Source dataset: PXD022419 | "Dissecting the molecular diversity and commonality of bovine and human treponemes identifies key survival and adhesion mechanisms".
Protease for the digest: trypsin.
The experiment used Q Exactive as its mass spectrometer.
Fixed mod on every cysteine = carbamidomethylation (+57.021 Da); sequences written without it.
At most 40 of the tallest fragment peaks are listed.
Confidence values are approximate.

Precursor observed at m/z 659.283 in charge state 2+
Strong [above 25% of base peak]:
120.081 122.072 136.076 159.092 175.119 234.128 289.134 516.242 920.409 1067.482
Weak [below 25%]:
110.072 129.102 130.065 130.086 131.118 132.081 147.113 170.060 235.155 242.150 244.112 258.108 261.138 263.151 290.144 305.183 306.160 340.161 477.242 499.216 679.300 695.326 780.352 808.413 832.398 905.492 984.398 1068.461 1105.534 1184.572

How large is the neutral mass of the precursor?
1316.551 Da, i.e. (m/z − 1.00728) × 2.

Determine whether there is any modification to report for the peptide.
Yes, record oxidation on M4.

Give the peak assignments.
Imm-F = 120.08 | Imm-Y = 136.08 | Imm-W = 159.09 | y1 = 175.12 | y2 = 290.14 | a2 = 306.16 | y5++ = 340.16 | y4-NH3 = 499.22 | y4 = 516.24 | y5 = 679.30 | y6 = 780.35 | y8-CH4SO = 920.41 | y8 = 984.40 | y9-CH4SO = 1067.48

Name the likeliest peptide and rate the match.
1. WFGM[Oxidation]TYPEDR [secure]